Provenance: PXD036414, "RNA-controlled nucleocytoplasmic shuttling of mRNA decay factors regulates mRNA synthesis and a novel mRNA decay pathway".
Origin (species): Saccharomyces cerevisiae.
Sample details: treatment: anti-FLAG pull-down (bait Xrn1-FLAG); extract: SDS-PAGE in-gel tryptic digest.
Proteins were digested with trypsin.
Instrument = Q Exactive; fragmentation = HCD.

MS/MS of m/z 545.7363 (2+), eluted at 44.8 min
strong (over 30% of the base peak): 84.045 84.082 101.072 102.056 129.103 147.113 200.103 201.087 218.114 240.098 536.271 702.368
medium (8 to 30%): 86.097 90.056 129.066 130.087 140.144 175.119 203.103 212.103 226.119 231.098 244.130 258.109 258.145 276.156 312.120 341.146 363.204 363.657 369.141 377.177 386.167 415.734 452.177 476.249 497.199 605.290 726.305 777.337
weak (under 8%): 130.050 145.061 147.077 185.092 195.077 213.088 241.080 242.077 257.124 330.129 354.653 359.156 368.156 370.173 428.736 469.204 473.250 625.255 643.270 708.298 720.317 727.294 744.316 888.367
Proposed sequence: EQEQQTEQA
How sure: 98%
Modifications: none; Theoretical neutral mass: 1089.4574 Da; Backbone bonds with an ion: 5 of 8; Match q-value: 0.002; Observed mass: 1089.458 Da; Order taken from the database: E1-Q2, E3-Q5
Peaks accounted for: 84.045 E-H2O immonium | 90.056 y1 | 101.072 Q immonium | 102.056 a1 | 200.103 y2-H2O | 201.087 y2-NH3 | 218.114 y2 | 240.098 b2-H2O | 241.080 b2-NH3 | 258.109 b2 | 330.129 y3-NH3 | 359.156 a3 | 368.156 int. QEQ-H2O | 369.141 b3-H2O | 386.167 int. QEQ | 497.199 b4-H2O | 625.255 b5-H2O | 643.270 b5 | 726.305 b6-H2O | 727.294 b6-NH3 | 744.316 b6